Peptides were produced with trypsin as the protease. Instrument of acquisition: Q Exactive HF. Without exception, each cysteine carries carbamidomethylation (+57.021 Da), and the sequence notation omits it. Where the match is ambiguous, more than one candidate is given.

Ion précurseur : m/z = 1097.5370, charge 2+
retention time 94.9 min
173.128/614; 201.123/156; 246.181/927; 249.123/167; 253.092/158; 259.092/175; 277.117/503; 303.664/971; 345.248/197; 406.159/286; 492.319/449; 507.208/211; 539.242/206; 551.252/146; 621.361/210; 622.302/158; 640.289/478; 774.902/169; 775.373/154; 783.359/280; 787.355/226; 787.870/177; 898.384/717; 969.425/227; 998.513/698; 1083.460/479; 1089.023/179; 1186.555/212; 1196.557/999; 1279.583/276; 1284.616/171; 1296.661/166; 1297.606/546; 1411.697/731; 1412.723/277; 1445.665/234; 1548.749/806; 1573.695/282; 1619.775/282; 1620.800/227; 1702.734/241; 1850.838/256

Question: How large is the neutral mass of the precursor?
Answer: 2193.059 Da, the result of (m/z minus 1.00728) times 2.

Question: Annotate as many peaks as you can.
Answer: y2 +VK = 246.181 | y3 +V = 345.248 | y4 +F = 492.319 | y5 +E = 621.361 | y8 +TFE = 998.513 | y11 +ANI = 1296.661 | y12 +D = 1411.697 | y13 +H = 1548.749 | y13(2+) = 774.902 | y14 +A = 1619.775 | b2 +SI = 201.123 | b8 = 783.359 | b9 +D = 898.384 | b10 +A = 969.425 | b11 +N = 1083.460 | b12 +I = 1196.557 | b13 +T = 1297.606 | b15 +FE = 1573.695 | b15(2+) = 787.355 | b16 +E = 1702.734 | b13-H2O = 1279.583 | b13-H2O(2+) = 640.289 | a2 = 173.128 | precursor-NH3(2+) = 1089.023 | TF internal = 249.123 | HD internal = 253.092 | EE internal = 259.092 | FE internal = 277.117 | FEE internal = 406.159 | TFEE internal = 507.208

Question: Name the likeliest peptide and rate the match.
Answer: {"SISDTAAHDANITFEEFVVK": "99%"}

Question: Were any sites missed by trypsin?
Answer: Zero missed sites.

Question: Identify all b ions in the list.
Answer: b2, b8, b9, b10, b11, b12, b13, b15 and b16.